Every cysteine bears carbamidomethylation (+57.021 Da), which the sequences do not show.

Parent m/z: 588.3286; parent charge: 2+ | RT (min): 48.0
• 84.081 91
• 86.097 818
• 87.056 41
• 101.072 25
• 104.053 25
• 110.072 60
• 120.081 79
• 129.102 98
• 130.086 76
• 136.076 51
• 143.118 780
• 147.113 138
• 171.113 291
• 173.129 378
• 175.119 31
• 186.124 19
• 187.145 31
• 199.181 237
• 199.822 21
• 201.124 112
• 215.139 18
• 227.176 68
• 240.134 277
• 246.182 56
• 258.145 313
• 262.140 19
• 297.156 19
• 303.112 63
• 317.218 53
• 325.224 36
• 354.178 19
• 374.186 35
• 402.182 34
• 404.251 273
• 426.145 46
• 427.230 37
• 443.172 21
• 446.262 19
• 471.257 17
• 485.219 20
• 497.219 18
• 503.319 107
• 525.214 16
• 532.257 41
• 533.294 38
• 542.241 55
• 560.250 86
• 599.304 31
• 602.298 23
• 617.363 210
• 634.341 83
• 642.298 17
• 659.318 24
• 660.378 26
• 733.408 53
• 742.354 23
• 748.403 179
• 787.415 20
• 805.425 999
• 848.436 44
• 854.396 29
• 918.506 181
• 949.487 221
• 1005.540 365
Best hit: GISLGMNVSAVK (prob. 99%)
Mods: none
Molecular formula: C50H90N14O16S
Theoretical neutral mass: 1174.6380 Da
Mass error: +4.0 ppm
Matched intensity: 77%
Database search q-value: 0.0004
Source protein: Uncharacterized protein (FUT82_03980, A0A0B7GXF1)
Precursor neutral mass: 1174.643 Da
Order not shown by the fragments: G1-I2
Fragment matches:
• 84.081 91 Imm-K-NH3
• 86.097 818 Imm-L/I
• 87.056 41 Imm-N
• 101.072 25 none
• 104.053 25 Imm-M
• 110.072 60 none
• 120.081 79 none
• 129.102 98 y1-H2O
• 130.086 76 y1-NH3
• 136.076 51 none
• 143.118 780 a2
• 147.113 138 y1
• 171.113 291 b2
• 173.129 378 int. IS-CO
• 175.119 31 none
• 186.124 19 none
• 187.145 31 none
• 199.181 237 none
• 199.822 21 none
• 201.124 112 int. IS
• 215.139 18 none
• 227.176 68 none
• 240.134 277 b3-H2O
• 246.182 56 y2
• 258.145 313 b3
• 262.140 19 none
• 297.156 19 none
• 303.112 63 int. GMN
• 317.218 53 y3
• 325.224 36 none
• 354.178 19 none
• 374.186 35 none
• 402.182 34 int. GMNV
• 404.251 273 y4
• 426.145 46 none
• 427.230 37 none
• 443.172 21 none
• 446.262 19 none
• 471.257 17 none
• 485.219 20 none
• 497.219 18 none
• 503.319 107 y5
• 525.214 16 none
• 532.257 41 none
• 533.294 38 none
• 542.241 55 none
• 560.250 86 none
• 599.304 31 none
• 602.298 23 none
• 617.363 210 y6
• 634.341 83 none
• 642.298 17 none
• 659.318 24 none
• 660.378 26 none
• 733.408 53 none
• 742.354 23 none
• 748.403 179 y7
• 787.415 20 y8-H2O
• 805.425 999 y8
• 848.436 44 none
• 854.396 29 none
• 918.506 181 y9
• 949.487 221 none
• 1005.540 365 y10

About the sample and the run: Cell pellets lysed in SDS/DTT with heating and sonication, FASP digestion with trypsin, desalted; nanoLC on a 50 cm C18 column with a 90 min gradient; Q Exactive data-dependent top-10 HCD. Recorded for this sample: organism: Treponema phagedenis; material: cell pellet. Enzyme used for proteolysis: trypsin. Instrument = Q Exactive.